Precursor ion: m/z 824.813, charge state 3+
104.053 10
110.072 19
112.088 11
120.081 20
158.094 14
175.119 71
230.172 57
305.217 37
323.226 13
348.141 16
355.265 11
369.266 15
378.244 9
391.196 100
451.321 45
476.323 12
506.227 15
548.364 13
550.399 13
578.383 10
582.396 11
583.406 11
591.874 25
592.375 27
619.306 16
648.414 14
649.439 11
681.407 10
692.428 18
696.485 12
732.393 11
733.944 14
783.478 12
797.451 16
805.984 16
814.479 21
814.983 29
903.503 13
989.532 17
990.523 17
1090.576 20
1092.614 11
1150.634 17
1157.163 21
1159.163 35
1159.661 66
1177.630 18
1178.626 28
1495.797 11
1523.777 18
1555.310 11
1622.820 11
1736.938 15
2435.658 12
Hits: {"(+304.21)-K(+304.21)LTSGSLSTSGILLDSER": "99%"}
Molecular formula: C94[13C]14H188N24[15N]4O36
Monoisotopic mass: 2471.4092 Da
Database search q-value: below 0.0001
Protein: DENN domain-containing protein 5A (Dennd5a, Q6PAL8)
Protein positions: 831-848
Organism: Mus musculus
Order not shown by the fragments: S4-G5, S10-G11, S16-E17
Assigned peaks: 391.196 is y3, 175.119 is y1, 305.217 is cleaved tag, 814.983 is b11^2+ isotope, 592.375 is b6^2+ isotope, 591.874 is b6^2+, 814.479 is b11^2+, 1090.576 is y10, 989.532 is y9, 619.306 is y5, 369.266 is b1^2+, 506.227 is y4, 158.094 is y1-NH3, 733.944 is b9-NH3^2+, 648.414 is b7^2+, 548.364 is b5^2+, 476.323 is b3^2+, 732.393 is y6, 112.088 is R-NH3 immonium, 1622.820 is y16

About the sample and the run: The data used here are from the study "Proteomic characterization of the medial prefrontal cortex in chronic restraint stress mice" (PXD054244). Taxon: Mus musculus. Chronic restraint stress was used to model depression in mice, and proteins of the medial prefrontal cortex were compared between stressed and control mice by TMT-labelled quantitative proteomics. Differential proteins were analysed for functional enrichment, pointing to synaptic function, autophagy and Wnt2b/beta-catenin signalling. Recorded for this sample: material: medial prefrontal cortex. Proteins were cut into peptides with trypsin. Acquired on Orbitrap Fusion Lumos.